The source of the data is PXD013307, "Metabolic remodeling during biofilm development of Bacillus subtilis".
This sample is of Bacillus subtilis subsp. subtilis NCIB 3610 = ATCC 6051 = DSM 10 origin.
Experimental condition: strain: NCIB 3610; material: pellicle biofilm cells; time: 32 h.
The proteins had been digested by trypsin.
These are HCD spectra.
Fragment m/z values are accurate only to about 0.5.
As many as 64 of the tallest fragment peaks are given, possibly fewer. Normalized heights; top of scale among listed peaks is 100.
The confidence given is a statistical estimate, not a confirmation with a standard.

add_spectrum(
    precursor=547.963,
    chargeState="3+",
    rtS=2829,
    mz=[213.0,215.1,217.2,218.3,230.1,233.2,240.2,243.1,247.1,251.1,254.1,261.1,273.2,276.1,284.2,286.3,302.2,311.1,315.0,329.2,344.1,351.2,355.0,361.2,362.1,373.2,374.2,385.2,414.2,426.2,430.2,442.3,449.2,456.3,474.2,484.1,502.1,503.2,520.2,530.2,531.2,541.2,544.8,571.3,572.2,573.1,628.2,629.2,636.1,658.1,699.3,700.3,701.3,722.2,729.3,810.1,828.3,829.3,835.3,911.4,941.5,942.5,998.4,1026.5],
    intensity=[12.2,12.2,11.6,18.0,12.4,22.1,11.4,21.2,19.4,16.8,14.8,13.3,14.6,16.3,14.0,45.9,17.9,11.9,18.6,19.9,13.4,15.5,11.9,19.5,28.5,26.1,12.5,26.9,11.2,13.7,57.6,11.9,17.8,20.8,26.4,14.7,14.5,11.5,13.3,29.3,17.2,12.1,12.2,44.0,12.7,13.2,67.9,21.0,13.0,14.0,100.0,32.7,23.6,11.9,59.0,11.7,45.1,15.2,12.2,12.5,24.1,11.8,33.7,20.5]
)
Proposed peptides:
- AKEPFQLEAGPLWR [99%]
Mods: none
Formula: C77H116N20O20
Theoretical neutral mass: 1640.8675 Da
Bonds covered: 9 of 13
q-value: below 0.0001
Source protein: Polyketide synthase PksN (pksN, O31782)
Taxon: Bacillus subtilis
Order not shown by the fragments: A1-E3, F5-Q6, W13-R14
Peaks accounted for: y(2) = 361.2; y(3) = 474.2; y(4) = 571.3; y(4)++ = 286.3; y(5) = 628.2; y(6) = 699.3; y(7) = 828.3; y(8) = 941.5; b(3) = 329.2; b(4) = 426.2; b(6)++ = 351.2; y(2)-NH3 = 344.1; b(3)-H2O = 311.1; y(4) M+1 = 572.2; y(5) M+1 = 629.2; y(6) M+1 = 700.3; y(7) M+1 = 829.3; y(8) M+1 = 942.5